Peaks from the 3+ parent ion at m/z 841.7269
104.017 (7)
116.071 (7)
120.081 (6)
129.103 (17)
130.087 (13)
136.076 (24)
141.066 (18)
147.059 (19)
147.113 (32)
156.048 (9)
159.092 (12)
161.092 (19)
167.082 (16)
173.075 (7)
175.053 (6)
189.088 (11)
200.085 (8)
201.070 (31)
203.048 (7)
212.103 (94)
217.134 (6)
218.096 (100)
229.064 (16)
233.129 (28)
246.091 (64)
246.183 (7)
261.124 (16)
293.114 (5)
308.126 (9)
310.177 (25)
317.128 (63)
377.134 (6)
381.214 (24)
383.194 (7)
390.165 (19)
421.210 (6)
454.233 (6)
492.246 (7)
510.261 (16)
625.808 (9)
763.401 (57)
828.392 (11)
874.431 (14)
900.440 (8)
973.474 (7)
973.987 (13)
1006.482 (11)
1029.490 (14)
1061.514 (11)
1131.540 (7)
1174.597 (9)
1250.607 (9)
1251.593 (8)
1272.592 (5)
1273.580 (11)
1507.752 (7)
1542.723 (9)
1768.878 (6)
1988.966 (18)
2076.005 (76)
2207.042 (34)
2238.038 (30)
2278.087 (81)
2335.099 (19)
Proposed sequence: no peptide assigned

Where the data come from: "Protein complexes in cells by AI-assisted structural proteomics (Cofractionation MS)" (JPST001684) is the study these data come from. The material is from Bacillus subtilis subsp. subtilis str. 168. Sample details: strain: 168. The digest was prepared with trypsin. Run on Q Exactive.